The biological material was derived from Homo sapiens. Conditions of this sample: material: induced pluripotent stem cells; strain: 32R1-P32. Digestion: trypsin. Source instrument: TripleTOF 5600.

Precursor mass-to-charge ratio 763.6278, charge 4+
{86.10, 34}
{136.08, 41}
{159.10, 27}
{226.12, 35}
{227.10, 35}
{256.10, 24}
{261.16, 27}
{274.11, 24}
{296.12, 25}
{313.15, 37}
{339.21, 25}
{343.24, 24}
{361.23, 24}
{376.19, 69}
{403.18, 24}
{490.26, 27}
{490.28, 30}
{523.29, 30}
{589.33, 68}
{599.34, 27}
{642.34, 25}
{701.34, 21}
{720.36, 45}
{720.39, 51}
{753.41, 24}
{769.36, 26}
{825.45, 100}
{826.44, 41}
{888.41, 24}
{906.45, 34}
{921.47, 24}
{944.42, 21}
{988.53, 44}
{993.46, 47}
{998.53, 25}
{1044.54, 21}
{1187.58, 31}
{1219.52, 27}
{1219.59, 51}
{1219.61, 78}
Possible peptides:
* FLDMPQSPLFTLNLNTPESWMVESVR [0.90]
Modifications: none | Molecular formula: C138H211N33O41S2 | Monoisotopic mass: 3050.4882 Da | Precursor error: -2.0 ppm | Explained intensity: 29% | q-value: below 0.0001 | Source protein: UDP-glucose:glycoprotein glucosyltransferase 1 (UGGT1, Q9NYU2) | Residues: 1061-1086 | Taxon: Homo sapiens | Order taken from the database: F1-L2, M4-T16, P17-S19, S24-R26
Explained peaks: [(86.10, "Imm-L/I"), (261.16, "b2"), (313.15, "PQS internal"), (361.23, "y3"), (376.19, "b3"), (490.26, "y4"), (589.33, "y5"), (720.36, "y6"), (906.45, "y7"), (1219.59, "y10")]